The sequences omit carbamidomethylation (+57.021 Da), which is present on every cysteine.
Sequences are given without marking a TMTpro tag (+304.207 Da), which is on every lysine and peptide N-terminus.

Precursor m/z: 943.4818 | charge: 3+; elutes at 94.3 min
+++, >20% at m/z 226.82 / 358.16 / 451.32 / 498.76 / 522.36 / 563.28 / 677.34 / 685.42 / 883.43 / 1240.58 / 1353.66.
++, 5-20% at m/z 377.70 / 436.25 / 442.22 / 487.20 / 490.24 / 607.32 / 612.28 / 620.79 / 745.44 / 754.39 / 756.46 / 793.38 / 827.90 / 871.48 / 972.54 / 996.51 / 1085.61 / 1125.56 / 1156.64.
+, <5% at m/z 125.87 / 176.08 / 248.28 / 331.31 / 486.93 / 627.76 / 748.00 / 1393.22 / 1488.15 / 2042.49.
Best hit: MGNFELEDLMTSALTDAYAK
Assignment confidence: secure
Alternatives: none
Modified residues: only the fixed ones | Molecular formula: C112[13C]14H200N24[15N]4O40S2 | Monoisotopic mass: 2827.4269 Da | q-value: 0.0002 | Protein match: AtoB protein (atoB, Q6MQQ6) | Protein positions: 136-155 | Taxon: Bdellovibrio bacteriovorus | Observed mass: 2827.424 Da
Identified fragments: int(LED) 358.16, b1 436.25, y1 451.32, int(ELED) 487.20, y2 522.36, b3 607.32, y3 685.42, b4 754.39, y4 756.46, y5 871.48, b5 883.43, y6 972.54, b6 996.51, y7 1085.61, b7 1125.56, y8 1156.64, b8 1240.58, b9 1353.66

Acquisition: The sample was taken from Bdellovibrio bacteriovorus HD100. Conditions of this sample: strain: HD100 and K-12 MG1655; material: cell pellet; genotype: wild type; medium: Ca/HEPES buffer. The digesting enzyme was trypsin. Source instrument: Orbitrap Fusion Lumos.